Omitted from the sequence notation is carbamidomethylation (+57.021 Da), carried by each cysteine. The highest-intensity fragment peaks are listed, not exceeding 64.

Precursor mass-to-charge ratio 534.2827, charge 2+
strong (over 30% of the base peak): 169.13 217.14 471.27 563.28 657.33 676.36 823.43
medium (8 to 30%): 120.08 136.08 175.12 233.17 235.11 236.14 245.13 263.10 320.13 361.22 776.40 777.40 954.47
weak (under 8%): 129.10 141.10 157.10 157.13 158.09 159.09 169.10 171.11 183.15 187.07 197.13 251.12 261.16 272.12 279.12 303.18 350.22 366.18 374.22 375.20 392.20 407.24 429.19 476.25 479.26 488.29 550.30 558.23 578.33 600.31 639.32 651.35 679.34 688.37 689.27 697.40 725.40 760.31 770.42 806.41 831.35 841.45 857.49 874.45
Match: LMFLSDSVR - 0.99
Modifications: none | Calculated monoisotopic mass: 1066.5481 Da | Mass error: +2.6 ppm | Share of listed intensity explained: 51% | Bond coverage: 7 of 8 | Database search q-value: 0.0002 | Neutral mass: 1066.551 Da
Peak annotations: 175.12 [y1+]; 361.22 [y3+]; 476.25 [y4+]; 563.28 [y5+]; 676.36 [y6+]; 823.43 [y7+]; 954.47 [y8+]; 245.13 [b2+]; 392.20 [b3+]; 158.09 [y1-NH3+]; 806.41 [y7-NH3+]; 217.14 [a2+]; 233.17 [int FL-CO]; 251.12 [int MF-CO]; 261.16 [int FL]; 279.12 [int MF]; 120.08 [immonium F]

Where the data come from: The sample analysed here came from Streptomyces rimosus subsp. rimosus. Experimental condition: material: cells. Digestion of the proteins employed trypsin. Acquisition was done on Q Exactive HF. The peak lists were processed by MaxQuant, which moves fragments of known charge to their 1+ m/z.